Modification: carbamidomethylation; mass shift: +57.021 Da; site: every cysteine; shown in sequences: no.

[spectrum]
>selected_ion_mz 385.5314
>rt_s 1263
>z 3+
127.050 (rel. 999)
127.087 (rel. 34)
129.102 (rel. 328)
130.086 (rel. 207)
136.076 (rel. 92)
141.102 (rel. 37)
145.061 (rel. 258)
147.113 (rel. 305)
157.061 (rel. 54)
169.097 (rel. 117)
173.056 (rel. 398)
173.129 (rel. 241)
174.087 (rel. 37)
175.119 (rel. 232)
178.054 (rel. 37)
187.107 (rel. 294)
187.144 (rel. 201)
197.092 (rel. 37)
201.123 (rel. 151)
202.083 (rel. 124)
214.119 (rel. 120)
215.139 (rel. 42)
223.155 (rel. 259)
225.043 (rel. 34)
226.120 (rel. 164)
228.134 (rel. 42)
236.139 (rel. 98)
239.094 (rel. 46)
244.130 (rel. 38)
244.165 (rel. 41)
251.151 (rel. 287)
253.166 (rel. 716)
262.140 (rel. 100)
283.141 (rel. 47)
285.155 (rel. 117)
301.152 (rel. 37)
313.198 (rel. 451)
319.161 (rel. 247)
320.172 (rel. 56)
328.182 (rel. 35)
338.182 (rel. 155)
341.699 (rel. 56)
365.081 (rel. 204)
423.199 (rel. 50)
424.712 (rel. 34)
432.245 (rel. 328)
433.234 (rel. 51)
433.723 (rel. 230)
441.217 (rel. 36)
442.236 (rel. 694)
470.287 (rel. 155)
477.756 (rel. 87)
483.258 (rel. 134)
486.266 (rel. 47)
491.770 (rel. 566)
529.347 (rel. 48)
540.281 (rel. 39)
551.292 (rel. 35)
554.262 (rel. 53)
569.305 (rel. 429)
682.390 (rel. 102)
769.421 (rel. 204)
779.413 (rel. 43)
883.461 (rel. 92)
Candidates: {"GDVNSIHIGDK": "99%"}
Formula: C48H79N15O18 | Mass error: -0.3 ppm | Matched intensity: 59% | Bonds covered: 9 of 10 | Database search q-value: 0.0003
Identified fragments: 442.236 is y8 2+ | 491.770 is y9 2+ | 569.305 is y5 | 173.056 is b2 | 432.245 is y4 | 129.102 is y1-H2O | 147.113 is y1 | 251.151 is internal IH | 223.155 is internal IH-CO | 145.061 is a2 | 319.161 is y3 | 173.129 is internal SI-CO | 433.723 is y8-NH3 2+ | 130.086 is y1-NH3 | 769.421 is y7 | 338.182 is internal SIH | 201.123 is internal SI | 483.258 is y9-NH3 2+ | 202.083 is internal NS | 214.119 is internal VN | 285.155 is y5 2+ | 682.390 is y6 | 262.140 is y2 | 883.461 is y8 | 341.699 is y6 2+ | 320.172 is internal SIH-H2O | 433.234 is y8-H2O 2+ | 423.199 is internal HIGD | 540.281 is y10-H2O 2+ | 244.130 is a3 | 174.087 is internal NS-CO | 301.152 is y3-H2O | 328.182 is y9 3+ | 551.292 is y5-H2O

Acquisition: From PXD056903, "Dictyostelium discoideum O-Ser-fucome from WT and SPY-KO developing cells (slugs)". Species of origin: Dictyostelium discoideum. Recorded for this sample: strain: AX3; genotype: wild type; treatment: immunoprecipitation with anti-O-Ser-fucose antibody; extract: anti-FOS immunoprecipitate. The enzyme used for digestion was trypsin. The peptide ions were fragmented by HCD; the mass spectrometer was Q Exactive Plus.